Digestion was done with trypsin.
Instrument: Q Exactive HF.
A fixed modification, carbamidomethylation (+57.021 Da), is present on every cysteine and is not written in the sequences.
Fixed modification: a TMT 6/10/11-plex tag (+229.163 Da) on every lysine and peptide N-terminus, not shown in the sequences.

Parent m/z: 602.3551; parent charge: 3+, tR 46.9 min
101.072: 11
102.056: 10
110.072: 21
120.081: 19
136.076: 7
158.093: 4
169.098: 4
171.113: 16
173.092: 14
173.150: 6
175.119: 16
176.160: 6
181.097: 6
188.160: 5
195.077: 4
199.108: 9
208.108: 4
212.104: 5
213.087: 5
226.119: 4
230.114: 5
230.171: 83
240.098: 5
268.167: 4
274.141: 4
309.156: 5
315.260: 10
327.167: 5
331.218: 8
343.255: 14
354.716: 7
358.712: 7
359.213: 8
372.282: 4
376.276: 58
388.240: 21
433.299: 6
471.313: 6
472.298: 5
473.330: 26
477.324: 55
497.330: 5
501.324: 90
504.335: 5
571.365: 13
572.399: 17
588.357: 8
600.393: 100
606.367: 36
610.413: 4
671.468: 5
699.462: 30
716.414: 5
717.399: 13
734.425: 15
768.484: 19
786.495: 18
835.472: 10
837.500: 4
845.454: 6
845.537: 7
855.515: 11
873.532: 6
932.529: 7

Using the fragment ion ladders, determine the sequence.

The precursor is at m/z 602.3551, its charge is 3+, and its neutral mass is 1804.043 Da.

The y ions, taken from the C-terminus, build up from water plus a proton (19.018):
y1 376.276: +357.258 = K(+229.16)
y2 477.324: +101.048 = T
y3 606.367: +129.043 = E
y4 734.425: +128.058 = Q
y5 835.472: +101.047 = T
y6 932.529: +97.057 = P
Going from the last y ion to the whole peptide (MH+): 872.52 = residues left unassigned

With a proton (1.007) as the starting point, the b ladder from the N-terminus reads:
b1 331.218: +330.211 = T with the terminal +229.16
b2 388.240: +57.022 = G
b3 501.324: +113.084 = L/I
b4 600.393: +99.069 = V
b5 699.462: +99.069 = V
b6 786.495: +87.033 = S
b7 873.532: +87.037 = S

The peptide TGLVVSSPTQETK is the match, with a theoretical mass of 1804.035 Da. The mass differences alone cannot distinguish L from I.

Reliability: firm, 99%
Identified fragments:
101.072 immonium Q
102.056 immonium E
171.113 internal GL
181.097 internal PT-H2O
199.108 internal PT
212.104 internal TQ-H2O
230.114 internal TQ
230.171 tag ion
274.141 internal VSS
309.156 internal PTQ-H2O
327.167 internal PTQ
331.218 b1
358.712 y4-H2O++
376.276 y1
388.240 b2
473.330 a3
477.324 y2
501.324 b3
572.399 a4
588.357 y3-H2O
600.393 b4
606.367 y3
671.468 a5
699.462 b5
716.414 y4-H2O
717.399 y4-NH3
734.425 y4
768.484 b6-H2O
786.495 b6
835.472 y5
855.515 b7-H2O
873.532 b7
932.529 y6